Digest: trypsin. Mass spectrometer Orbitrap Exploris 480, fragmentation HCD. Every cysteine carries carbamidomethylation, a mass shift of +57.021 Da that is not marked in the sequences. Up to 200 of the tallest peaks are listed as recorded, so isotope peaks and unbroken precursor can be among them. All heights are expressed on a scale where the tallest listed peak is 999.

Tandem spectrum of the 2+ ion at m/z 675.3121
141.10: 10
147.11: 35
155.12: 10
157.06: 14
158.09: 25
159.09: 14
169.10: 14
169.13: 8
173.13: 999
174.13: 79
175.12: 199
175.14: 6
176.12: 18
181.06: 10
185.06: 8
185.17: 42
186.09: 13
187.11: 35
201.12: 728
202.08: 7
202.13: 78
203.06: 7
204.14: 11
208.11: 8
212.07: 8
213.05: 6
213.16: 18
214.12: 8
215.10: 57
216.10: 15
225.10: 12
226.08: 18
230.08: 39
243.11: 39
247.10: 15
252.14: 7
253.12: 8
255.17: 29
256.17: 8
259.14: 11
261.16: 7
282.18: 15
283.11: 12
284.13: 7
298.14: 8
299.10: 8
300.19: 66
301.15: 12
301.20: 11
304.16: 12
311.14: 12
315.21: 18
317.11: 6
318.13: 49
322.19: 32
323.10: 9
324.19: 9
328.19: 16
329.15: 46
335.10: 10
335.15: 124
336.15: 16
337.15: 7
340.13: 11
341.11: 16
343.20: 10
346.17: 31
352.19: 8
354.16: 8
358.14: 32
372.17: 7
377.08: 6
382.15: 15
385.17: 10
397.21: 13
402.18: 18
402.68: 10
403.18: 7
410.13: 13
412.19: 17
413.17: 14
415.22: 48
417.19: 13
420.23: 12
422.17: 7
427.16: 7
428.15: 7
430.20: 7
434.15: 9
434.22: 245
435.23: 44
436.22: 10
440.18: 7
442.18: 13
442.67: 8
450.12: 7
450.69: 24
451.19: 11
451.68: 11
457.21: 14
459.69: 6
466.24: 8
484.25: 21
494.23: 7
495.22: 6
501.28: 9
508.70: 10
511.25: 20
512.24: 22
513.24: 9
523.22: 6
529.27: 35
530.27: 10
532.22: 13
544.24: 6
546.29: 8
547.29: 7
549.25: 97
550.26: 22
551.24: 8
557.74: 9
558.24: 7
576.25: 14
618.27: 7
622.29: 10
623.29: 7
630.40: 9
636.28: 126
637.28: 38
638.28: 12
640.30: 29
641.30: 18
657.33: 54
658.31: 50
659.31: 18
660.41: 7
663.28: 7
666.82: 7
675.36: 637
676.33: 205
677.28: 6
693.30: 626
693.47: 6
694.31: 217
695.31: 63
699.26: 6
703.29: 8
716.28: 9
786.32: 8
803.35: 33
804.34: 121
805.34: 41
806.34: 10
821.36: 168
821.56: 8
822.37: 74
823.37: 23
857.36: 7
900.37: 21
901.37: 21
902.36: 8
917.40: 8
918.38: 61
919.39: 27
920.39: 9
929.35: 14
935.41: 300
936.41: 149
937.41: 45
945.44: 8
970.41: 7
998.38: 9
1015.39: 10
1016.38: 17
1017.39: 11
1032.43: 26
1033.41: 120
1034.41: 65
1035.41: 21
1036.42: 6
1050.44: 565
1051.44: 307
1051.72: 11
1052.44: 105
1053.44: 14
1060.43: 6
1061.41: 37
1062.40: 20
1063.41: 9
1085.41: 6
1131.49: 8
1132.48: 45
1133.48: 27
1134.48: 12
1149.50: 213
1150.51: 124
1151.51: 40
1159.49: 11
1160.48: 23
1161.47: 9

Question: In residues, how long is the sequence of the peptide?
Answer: Peptide length = 12 residues.

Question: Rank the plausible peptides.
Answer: SLVDNQGSDVCR
Chance of being right: 99%

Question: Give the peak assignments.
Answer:
158.09: y1-NH3
173.13: a2
174.13: a2 isotope
175.12: y1
176.12: y1 isotope
185.17: LV-CO internal
186.09: QG internal
187.11: VD-CO internal
201.12: b2
202.08: DN-CO internal
202.13: b2 isotope
213.16: LV internal
215.10: VD internal
230.08: DN internal
243.11: NQ internal
282.18: b3-H2O
300.19: b3
301.20: b3 isotope
318.13: y2-NH3
328.19: LVD internal
329.15: VDN internal
335.15: y2
336.15: y2 isotope
358.14: DNQ internal
397.21: b4-H2O
402.18: y7-H2O^2
415.22: b4
417.19: y3-NH3
434.22: y3
435.23: y3 isotope
457.21: VDNQ internal
459.69: y8-NH3^2
511.25: b5-H2O
529.27: b5
532.22: y4-NH3
549.25: y4
550.26: y4 isotope
618.27: y5-H2O
636.28: y5
637.28: y5 isotope
638.28: y5 2nd isotope
640.30: b6-NH3
641.30: b6-NH3 isotope
657.33: b6
693.30: y6
694.31: y6 isotope
695.31: y6 2nd isotope
803.35: y7-H2O
804.34: y7-NH3
805.34: y7-NH3 isotope
806.34: y7-NH3 2nd isotope
821.36: y7
822.37: y7 isotope
823.37: y7 2nd isotope
917.40: y8-H2O
918.38: y8-NH3
919.39: y8-NH3 isotope
920.39: y8-NH3 2nd isotope
935.41: y8
936.41: y8 isotope
937.41: y8 2nd isotope
1032.43: y9-H2O
1033.41: y9-NH3
1034.41: y9-NH3 isotope
1035.41: y9-NH3 2nd isotope
1050.44: y9
1051.44: y9 isotope
1052.44: y9 2nd isotope
1053.44: y9 3rd isotope
1131.49: y10-H2O
1132.48: y10-NH3
1133.48: y10-NH3 isotope
1134.48: y10-NH3 2nd isotope
1149.50: y10
1150.51: y10 isotope
1151.51: y10 2nd isotope